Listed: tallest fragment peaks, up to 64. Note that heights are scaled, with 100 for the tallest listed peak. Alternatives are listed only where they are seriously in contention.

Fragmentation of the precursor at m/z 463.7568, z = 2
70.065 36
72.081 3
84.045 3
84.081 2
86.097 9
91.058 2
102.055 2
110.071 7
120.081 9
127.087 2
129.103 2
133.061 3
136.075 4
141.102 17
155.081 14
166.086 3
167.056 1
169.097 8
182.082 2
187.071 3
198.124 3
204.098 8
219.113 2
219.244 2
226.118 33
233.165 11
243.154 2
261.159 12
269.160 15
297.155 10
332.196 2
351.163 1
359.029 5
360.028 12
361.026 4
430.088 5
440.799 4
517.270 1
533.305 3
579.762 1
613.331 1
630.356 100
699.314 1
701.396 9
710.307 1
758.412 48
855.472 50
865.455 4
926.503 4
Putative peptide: APGAPGRSTL [near certain]
Modified residues: none
Matched intensity: 74%
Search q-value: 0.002
Organism: Homo sapiens
Measured neutral mass: 925.499 Da
Order taken from the database: G6-L10
Peak assignments: y5 = 533.305 | y6 = 630.356 | y7 = 701.396 | y8 = 758.412 | y9 = 855.472 | b2 = 169.097 | b3 = 226.118 | b4 = 297.155 | y6-17 = 613.331 | a2 = 141.102 | a3 = 198.124 | a4 = 269.160 | parent = 926.503 | PG-28 internal = 127.087 | PG internal = 155.081 | imm P = 70.065 | imm L/I = 86.097

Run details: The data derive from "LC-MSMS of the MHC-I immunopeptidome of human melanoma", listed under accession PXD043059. The sample is from Homo sapiens. Sample details: extract: MHC class I immunoprecipitated peptides. The peptides under study were measured in the absence of a protease digestion step. Instrument = orbitrap.